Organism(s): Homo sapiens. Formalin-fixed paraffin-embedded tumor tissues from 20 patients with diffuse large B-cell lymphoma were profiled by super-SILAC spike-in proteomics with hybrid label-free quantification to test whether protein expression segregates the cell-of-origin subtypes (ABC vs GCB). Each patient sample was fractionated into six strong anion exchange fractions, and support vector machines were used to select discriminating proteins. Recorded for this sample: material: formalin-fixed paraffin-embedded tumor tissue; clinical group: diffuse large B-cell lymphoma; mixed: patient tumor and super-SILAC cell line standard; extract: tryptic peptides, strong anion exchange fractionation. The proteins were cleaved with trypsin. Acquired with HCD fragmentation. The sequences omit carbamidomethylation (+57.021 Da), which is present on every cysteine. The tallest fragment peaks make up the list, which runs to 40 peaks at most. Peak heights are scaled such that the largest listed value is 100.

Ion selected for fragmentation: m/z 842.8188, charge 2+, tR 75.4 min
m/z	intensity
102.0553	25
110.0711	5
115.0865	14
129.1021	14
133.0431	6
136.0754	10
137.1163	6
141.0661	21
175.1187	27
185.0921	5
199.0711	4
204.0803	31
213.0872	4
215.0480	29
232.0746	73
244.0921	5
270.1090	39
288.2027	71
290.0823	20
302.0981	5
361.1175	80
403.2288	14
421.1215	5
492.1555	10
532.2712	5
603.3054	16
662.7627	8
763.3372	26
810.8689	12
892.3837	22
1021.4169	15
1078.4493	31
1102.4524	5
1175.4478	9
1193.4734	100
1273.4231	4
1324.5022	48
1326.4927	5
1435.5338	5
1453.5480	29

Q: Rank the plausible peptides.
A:
  ACEMN[Deamidated]GEECAEDLR [confident]

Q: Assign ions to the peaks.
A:
ion	m/z
Imm-E	102.0553
Imm-C(cam)	133.0431
y1	175.1187
a2	204.0803
b2	232.0746
y2	288.2027
internal CE	290.0823
internal N[Deamidated]GE	302.0981
b3	361.1175
y3	403.2288
internal CEM	421.1215
b4	492.1555
y4	532.2712
y5	603.3054
y11²⁺	662.7627
y6	763.3372
y7	892.3837
y8	1021.4169
y9	1078.4493
y10-H2O	1175.4478
y10	1193.4734
y11	1324.5022
y12-H2O	1435.5338
y12	1453.5480